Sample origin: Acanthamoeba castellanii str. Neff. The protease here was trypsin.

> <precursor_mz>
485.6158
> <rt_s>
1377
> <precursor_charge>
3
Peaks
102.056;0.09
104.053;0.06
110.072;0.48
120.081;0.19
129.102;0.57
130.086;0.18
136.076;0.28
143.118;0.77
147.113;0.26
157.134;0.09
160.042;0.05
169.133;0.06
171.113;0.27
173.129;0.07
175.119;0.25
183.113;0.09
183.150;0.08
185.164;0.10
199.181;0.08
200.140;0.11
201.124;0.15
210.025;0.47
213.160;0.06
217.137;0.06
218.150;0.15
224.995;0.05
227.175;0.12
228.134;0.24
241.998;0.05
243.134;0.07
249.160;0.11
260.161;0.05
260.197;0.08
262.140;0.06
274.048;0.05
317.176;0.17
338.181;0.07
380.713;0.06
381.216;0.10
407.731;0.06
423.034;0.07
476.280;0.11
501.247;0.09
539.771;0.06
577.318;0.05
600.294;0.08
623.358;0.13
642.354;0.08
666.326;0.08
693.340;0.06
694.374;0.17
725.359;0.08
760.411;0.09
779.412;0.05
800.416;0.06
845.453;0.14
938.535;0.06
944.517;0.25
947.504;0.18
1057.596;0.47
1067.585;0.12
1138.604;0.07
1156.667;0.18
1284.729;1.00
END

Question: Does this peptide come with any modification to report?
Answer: Modifications to report: none.

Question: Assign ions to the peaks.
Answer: imm E 102.056; y1-H2O 129.102; y1-NH3 130.086; a2 143.118; y1 147.113; b2 171.113; internal-VI-CO 185.164; a3 200.140; y2-NH3 201.124; internal-VI 213.160; y2 218.150; b3 228.134; y7 845.453; y8 944.517; y9 1057.596; y10 1156.667; y12 1284.729

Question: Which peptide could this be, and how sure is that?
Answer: AVGAVIVNRVEEAK
Match probability: 0.99

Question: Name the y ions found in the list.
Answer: y1, y2, y7, y8, y9, y10 and y12.

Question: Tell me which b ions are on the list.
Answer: b2 and b3.